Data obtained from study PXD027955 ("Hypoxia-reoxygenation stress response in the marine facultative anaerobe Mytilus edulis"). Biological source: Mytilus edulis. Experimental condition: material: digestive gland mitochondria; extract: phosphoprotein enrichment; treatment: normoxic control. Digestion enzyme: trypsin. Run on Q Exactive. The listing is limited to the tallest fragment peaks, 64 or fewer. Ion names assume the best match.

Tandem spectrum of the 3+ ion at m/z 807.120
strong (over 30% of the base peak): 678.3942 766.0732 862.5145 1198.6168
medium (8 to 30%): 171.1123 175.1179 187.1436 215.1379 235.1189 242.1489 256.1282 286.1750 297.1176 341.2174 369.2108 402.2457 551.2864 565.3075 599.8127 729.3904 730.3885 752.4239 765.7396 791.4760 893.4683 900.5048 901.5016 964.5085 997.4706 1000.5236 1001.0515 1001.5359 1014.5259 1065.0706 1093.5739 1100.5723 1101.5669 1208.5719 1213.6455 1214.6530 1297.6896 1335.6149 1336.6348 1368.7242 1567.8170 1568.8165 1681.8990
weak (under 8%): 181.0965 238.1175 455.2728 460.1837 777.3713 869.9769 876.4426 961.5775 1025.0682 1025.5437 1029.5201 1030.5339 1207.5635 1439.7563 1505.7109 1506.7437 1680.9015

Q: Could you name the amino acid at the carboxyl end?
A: Arginine (R)

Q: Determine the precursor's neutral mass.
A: 2418.338 Da, obtained as 3 × (m/z − 1.00728).

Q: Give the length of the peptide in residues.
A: The peptide has 23 residues.

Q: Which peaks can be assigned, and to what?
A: 175.1179 is y1+; 893.4683 is y7+; 964.5085 is y8+; 1101.5669 is y9+; 551.2864 is y9++; 1198.6168 is y10+; 599.8127 is y10++; 1297.6896 is y11+; 1368.7242 is y12+; 1439.7563 is y13+; 1567.8170 is y15+; 1680.9015 is y16+; 455.2728 is b9++; 876.4426 is y7-NH3+; 1065.0706 is b21-NH3++; 215.1379 is a2+; 238.1175 is int PSA-H2O; 242.1489 is int IGA; 256.1282 is int PSA; 369.2108 is int PSAI; 1568.8165 is y15+ isotope; 1681.8990 is y16+ isotope

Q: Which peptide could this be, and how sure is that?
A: EIKPSAIIGAAAVPHAFTEEIVR [99%]

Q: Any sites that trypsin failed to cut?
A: No missed cleavages.